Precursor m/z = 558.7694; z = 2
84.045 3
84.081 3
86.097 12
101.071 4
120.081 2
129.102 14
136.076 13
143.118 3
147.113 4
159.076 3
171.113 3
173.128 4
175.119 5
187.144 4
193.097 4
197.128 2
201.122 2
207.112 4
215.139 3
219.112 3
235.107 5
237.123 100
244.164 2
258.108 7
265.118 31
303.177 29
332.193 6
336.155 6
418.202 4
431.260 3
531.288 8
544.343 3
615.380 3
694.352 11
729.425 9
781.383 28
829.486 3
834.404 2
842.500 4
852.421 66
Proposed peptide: TYASYLDQR (very strong)
Molecular formula: C49H73N13O17; Theoretical neutral mass: 1115.5247 Da; Error: -0.4 ppm; Share of listed intensity explained: 79%; Cleavages seen: 7 of 8; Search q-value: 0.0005; Observed mass: 1115.524 Da
Fragment assignments: a2+ (237.123); y7+ (852.421); b2+ (265.118); y2+ (303.177); y6+ (781.383); imm. Y (136.076); imm. L/I (86.097); y5+ (694.352); y4+ (531.288); b3+ (336.155); y1+ (175.119); internal YA (235.107); y3+ (418.202); internal YA-CO (207.112); imm. Q (101.071); internal AS (159.076); imm. Q-NH3 (84.045); y7-H2O+ (834.404)

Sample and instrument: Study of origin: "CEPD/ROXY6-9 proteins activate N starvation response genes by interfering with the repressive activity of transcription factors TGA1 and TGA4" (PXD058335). The analysed material came from Arabidopsis thaliana. The sample: strain: Col-0; material: root; treatment: biotin 150 µM, 1 h; extract: streptavidin pull-down of biotinylated proteins. Protease: trypsin. The instrument was Q Exactive HF. The software merged each recognised isotope cluster into one peak at charge 1.